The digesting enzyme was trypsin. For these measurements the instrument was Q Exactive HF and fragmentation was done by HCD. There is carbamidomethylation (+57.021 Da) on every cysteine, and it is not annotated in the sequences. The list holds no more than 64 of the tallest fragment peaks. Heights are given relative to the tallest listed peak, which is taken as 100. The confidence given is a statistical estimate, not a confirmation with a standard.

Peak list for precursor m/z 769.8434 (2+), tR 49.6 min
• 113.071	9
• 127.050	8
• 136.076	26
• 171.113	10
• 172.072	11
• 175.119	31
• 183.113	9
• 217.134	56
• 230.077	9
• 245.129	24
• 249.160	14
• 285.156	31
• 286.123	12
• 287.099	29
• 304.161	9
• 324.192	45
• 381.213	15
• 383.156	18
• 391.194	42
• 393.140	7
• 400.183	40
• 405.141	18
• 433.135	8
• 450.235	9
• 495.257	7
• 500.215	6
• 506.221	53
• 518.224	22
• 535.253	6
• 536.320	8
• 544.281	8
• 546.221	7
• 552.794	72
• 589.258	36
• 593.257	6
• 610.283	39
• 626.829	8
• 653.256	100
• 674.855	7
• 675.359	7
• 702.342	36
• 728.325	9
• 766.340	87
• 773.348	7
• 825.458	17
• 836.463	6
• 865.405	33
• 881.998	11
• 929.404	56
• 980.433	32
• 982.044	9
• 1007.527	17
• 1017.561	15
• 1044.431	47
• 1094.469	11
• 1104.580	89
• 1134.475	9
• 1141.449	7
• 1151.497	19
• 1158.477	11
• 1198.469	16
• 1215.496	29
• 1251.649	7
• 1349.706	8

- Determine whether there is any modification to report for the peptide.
  Yes, as follows: cyclisation to pyroglutamate on the N-terminus and oxidation on M9.

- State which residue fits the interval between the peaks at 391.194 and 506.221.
  Here the gap is 115.027, a match for aspartate (D) with its residue mass of 115.027.

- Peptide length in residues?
  The peptide is 13 residues long.

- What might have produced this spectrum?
  #1 (-17.03)-QVLGNDYIM(+15.99)DSER (almost certain)

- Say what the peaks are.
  [(653.26, "y(5)"), (766.34, "y(6)"), (929.40, "y(7)"), (506.22, "y(4)"), (1044.43, "y(8)"), (324.19, "b(3)"), (391.19, "y(3)"), (400.18, "internal-LGND"), (610.28, "b(6)"), (702.34, "y(6)-CH4SO"), (589.26, "y(5)-CH4SO"), (865.41, "y(7)-CH4SO"), (980.43, "y(8)-CH4SO"), (175.12, "y(1)"), (285.16, "internal-LGN"), (287.10, "internal-GND"), (1215.50, "y(10)"), (136.08, "imm. Y"), (1151.50, "y(10)-CH4SO"), (1198.47, "y(10)-NH3"), (381.21, "b(4)"), (172.07, "internal-GN"), (1094.47, "y(9)-CH4SO"), (1158.48, "y(9)"), (171.11, "internal-LG"), (183.11, "a(2)"), (304.16, "y(2)"), (230.08, "internal-ND"), (495.26, "b(5)"), (773.35, "b(7)"), (393.14, "internal-NDY"), (1141.45, "y(9)-NH3"), (593.26, "b(6)-NH3")]

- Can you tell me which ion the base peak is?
  The identity of the m/z 653.256 peak is y(5): the last 5 residues (MDSER), charge 1+.

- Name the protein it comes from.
  Phycobilisome 32.1 kDa linker polypeptide, phycocyanin-associated, rod 1 (cpcC1, P73203), residues 42 to 54.